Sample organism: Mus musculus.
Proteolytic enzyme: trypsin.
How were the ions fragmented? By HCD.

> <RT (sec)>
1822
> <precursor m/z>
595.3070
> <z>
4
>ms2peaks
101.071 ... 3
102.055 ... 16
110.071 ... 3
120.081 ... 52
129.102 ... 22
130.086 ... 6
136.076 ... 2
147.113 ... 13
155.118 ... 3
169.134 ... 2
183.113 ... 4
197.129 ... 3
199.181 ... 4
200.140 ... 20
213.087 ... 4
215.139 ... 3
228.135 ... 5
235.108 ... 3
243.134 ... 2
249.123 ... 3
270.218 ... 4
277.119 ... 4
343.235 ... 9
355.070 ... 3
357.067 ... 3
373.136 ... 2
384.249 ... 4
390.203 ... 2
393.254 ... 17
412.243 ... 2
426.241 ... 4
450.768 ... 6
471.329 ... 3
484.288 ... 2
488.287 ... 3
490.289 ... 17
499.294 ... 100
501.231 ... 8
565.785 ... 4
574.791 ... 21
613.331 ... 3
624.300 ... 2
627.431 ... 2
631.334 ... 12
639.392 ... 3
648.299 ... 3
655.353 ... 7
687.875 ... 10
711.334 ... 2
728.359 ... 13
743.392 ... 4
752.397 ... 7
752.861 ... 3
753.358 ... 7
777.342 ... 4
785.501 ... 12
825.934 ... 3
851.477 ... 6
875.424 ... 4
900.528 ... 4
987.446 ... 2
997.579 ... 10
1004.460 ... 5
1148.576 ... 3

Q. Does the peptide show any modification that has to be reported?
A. Yes; trioxidation on C11.

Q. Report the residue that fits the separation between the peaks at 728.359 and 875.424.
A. The separation is 147.065, consistent with phenylalanine (F) at residue mass 147.068.

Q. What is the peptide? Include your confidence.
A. NLKQEDFELLC(+47.98)PDGTRKPVK 0.90

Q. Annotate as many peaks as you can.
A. 101.071 (imm(Q)) | 102.055 (imm(E)) | 120.081 (imm(F)) | 129.102 (y1-H2O) | 130.086 (y1-NH3) | 147.113 (y1) | 169.134 (internal PV-CO) | 197.129 (internal PV) | 200.140 (a2) | 213.087 (internal PD) | 215.139 (internal EL-CO) | 228.135 (b2) | 243.134 (internal EL) | 249.123 (internal FE-CO) | 277.119 (internal FE) | 343.235 (y3) | 373.136 (internal QED) | 384.249 (y7-H2O 2+) | 390.203 (internal FEL) | 393.254 (y7 2+) | 450.768 (y8 2+) | 471.329 (y4) | 484.288 (b4) | 490.289 (y9-H2O 2+) | 499.294 (y9 2+) | 501.231 (internal KQED) | 565.785 (y10-H2O 2+) | 574.791 (y10 2+) | 613.331 (b5) | 627.431 (y5) | 631.334 (y11 2+) | 655.353 (internal PDGTRK) | 687.875 (y12 2+) | 711.334 (b6-NH3) | 728.359 (b6) | 743.392 (y13-H2O 2+) | 752.397 (y13 2+) | 785.501 (y7) | 825.934 (y14 2+) | 875.424 (b7) | 900.528 (y8) | 987.446 (b8-NH3) | 997.579 (y9) | 1148.576 (y10)

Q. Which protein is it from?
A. Serotransferrin (Tf, Q921I1), residues 573 to 592; it is shared, with other genes numbering 1.